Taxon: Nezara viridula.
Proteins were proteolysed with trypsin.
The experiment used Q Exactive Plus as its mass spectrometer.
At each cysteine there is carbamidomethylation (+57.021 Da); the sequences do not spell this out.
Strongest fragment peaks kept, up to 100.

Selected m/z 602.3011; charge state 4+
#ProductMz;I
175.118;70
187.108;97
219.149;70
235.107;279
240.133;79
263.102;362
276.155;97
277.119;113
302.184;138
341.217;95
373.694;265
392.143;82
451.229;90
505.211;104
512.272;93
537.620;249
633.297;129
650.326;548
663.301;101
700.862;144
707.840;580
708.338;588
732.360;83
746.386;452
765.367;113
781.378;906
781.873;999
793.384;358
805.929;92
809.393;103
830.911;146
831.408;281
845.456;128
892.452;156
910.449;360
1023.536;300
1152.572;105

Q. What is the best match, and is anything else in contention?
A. IKQNFDVFDFELTKEEFEK
Reliability: high, 99%

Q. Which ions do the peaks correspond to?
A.
- 235.107: int FD-CO
- 263.102: int FD
- 276.155: y2
- 277.119: int FE
- 373.694: b6^2+
- 392.143: int DFE
- 512.272: y8^2+
- 650.326: y10^2+
- 663.301: y5-H2O
- 707.840: y11^2+
- 708.338: y11^2+ 13C
- 746.386: b6
- 781.378: y12^2+
- 781.873: y12^2+ 13C
- 809.393: y6
- 830.911: y13^2+
- 831.408: y13^2+ 13C
- 845.456: b7
- 892.452: y7-H2O
- 910.449: y7
- 1023.536: y8
- 1152.572: y9

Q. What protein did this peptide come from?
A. NADP-dependent oxidoreductase domain-containing protein (NEZAVI_LOCUS1984, A0A9P0H0Z8), residues 284 to 302.

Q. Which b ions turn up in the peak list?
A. b6 and b7.

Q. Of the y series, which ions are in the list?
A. y2, y6, y7, y8, y9, y10, y11, y12 and y13.

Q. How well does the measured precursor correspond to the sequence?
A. The deviation from the calculated m/z of 602.3020 is -1.6 ppm.